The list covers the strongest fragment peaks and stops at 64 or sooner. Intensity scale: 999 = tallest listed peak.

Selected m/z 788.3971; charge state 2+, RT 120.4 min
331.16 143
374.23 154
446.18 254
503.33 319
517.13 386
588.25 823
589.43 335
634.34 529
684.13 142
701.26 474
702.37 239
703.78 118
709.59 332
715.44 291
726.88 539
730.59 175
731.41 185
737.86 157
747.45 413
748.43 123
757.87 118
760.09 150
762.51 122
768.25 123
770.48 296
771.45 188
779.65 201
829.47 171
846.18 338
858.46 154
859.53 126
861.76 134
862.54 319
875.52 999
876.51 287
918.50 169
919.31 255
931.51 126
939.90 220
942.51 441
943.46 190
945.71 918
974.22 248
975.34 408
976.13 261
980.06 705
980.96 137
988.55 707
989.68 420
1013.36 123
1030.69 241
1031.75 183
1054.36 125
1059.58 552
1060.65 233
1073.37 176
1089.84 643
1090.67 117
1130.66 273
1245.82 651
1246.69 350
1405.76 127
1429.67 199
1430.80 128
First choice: [+57.0215]-IC[+57.0215]DAAIQLMENIK
Match probability: 0.90
Chemical formula: C66H114N18O22S2; Theoretical neutral mass: 1574.7796 Da; Precursor error: -0.0 ppm; Intensity explained: 54%; Bonds covered: 11 of 12; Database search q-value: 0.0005; Precursor neutral mass: 1574.780 Da; Order not fixed by the main ion series: N11-I12
Interpreted peaks:
b2: 331.16
y3: 374.23
b3: 446.18
y4: 503.33
b4: 517.13
b5: 588.25
b5 M+1: 589.43
y5: 634.34
b6: 701.26
b6 M+1: 702.37
y6: 747.45
y6 M+1: 748.43
precursor-H2O++: 779.65
b7: 829.47
y7-NH3: 858.46
y7: 875.52
y7 M+1: 876.51
b8: 942.51
b8 M+1: 943.46
y8: 988.55
y8 M+1: 989.68
y9: 1059.58
y9 M+1: 1060.65
y10: 1130.66
y11: 1245.82
y11 M+1: 1246.69
y12: 1405.76
b12: 1429.67
b12 M+1: 1430.80

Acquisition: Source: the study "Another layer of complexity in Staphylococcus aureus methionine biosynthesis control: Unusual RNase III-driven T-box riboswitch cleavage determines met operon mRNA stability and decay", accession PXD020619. The sample was sourced from Staphylococcus aureus subsp. aureus str. Newman. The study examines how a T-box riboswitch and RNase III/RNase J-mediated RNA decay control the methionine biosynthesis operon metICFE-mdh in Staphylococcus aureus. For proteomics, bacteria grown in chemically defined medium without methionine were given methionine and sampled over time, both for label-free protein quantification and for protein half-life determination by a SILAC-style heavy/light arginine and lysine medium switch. The proteins were cleaved with trypsin. Fragmentation method: CID. MS2 resolution: low (0.5 m/z tolerance).